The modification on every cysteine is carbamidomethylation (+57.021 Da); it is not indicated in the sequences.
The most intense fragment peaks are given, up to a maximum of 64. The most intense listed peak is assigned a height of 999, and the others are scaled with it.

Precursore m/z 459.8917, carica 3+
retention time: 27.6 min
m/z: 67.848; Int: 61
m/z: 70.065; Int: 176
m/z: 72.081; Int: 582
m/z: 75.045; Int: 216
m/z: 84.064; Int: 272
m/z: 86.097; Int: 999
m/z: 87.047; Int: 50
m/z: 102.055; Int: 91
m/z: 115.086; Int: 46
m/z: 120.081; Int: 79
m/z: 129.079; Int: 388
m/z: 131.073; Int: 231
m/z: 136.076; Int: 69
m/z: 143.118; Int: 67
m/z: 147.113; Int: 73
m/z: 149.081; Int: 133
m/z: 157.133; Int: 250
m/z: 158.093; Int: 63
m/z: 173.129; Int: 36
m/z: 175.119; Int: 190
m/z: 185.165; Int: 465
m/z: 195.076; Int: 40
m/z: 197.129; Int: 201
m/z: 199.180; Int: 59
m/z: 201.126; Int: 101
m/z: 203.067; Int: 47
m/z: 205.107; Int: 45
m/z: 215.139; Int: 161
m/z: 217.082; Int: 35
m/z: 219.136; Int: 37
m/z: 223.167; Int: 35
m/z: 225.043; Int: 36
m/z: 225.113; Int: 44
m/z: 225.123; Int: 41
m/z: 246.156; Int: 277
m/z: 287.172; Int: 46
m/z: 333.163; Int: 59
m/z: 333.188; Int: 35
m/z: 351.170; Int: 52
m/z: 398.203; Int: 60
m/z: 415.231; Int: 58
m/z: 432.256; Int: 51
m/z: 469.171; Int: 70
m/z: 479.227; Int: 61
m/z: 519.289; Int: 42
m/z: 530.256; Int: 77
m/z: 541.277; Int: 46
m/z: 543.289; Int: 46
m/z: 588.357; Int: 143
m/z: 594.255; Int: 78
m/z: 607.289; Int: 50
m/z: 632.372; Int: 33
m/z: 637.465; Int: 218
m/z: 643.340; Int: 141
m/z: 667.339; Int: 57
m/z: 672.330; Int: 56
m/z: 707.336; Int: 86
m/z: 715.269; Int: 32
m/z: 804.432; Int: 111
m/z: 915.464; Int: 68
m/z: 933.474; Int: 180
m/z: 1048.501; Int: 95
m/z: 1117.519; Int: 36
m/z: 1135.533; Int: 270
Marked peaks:
- 175.119: y(1) +R
- 333.188: y(3) +TG
- 432.256: y(4) +V
- 588.357: y(5) +R
- 804.432: y(7) +TD
- 933.474: y(8) +E
- 1048.501: y(9) +D
- 1135.533: y(10) +S
- 158.093: y(1)-NH3
- 415.231: y(4)-NH3
- 915.464: y(8)-H2O
- 1117.519: y(10)-H2O
- 225.123: b(2)-H2O
- 102.055: a(1)
- 215.139: a(2)
- 72.081: Imm-V
- 86.097: Imm-L/I
Peptide call: EISDETDRVTGR - 0.99
Mods: none | Elemental formula: C54H92N18O24 | Share of listed intensity explained: 39% | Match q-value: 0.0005 | Source protein: Dynamin-related GTPase (LOC112295341, A9RWV1) | Order taken from the database: E1-I2, T6-D7, T10-G11

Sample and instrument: Protonema extracts; anti-GFP (GFP-Trap) immunoprecipitation of Citrine-tagged AARE; SDS-PAGE band excision or on-bead trypsin digestion, C18 StageTips; nanoLC-MS/MS on Orbitrap Q Exactive Plus; Mascot and MaxQuant label-free quantification. Sample details: organism: Physcomitrella patens. The protease here was trypsin.